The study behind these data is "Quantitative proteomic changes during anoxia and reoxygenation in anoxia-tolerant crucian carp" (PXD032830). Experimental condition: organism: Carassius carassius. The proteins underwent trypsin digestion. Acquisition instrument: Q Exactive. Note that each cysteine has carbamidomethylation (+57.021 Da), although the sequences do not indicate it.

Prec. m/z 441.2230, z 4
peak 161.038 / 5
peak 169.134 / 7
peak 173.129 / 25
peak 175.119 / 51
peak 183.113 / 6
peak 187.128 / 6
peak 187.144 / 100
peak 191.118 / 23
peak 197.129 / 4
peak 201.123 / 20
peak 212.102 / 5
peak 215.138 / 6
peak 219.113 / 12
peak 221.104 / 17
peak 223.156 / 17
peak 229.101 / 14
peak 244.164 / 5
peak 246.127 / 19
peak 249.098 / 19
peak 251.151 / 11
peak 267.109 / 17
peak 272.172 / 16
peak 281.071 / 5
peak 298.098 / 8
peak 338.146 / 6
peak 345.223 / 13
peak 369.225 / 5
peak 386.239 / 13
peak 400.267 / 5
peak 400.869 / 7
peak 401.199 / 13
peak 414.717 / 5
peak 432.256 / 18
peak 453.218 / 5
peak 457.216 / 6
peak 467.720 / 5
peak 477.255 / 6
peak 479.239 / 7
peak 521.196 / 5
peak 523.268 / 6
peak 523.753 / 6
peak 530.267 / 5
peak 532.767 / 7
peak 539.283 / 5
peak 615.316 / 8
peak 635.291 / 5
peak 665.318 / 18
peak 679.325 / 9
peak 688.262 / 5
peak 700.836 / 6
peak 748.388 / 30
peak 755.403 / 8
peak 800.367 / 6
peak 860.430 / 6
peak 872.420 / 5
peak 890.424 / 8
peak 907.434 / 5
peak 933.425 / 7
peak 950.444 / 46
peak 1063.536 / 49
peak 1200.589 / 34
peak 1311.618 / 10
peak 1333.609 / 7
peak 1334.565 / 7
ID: TIFAEHISDECKRR
P(correct): 99%
Other contenders: nothing close
Modifications: only the fixed ones
Elemental formula: C74H120N24O24S
Precursor mass error: +0.1 ppm
Cleavages seen: 8 of 13
Matched peaks: 173.129 int(IS-28), 175.119 y1, 183.113 int(IS-18), 187.144 a2, 191.118 int(FA-28), 197.129 b2-18, 201.123 int(IS), 215.138 b2, 219.113 int(FA), 223.156 int(HI-28), 249.098 int(EH-18), 251.151 int(HI), 267.109 int(EH), 338.146 int(AEH), 400.869 y9^3, 523.268 y8-18^2, 523.753 y8-17^2, 665.318 y10^2, 700.836 y11^2, 748.388 y5, 933.425 y7-17, 950.444 y7, 1063.536 y8, 1200.589 y9, 1311.618 y10-18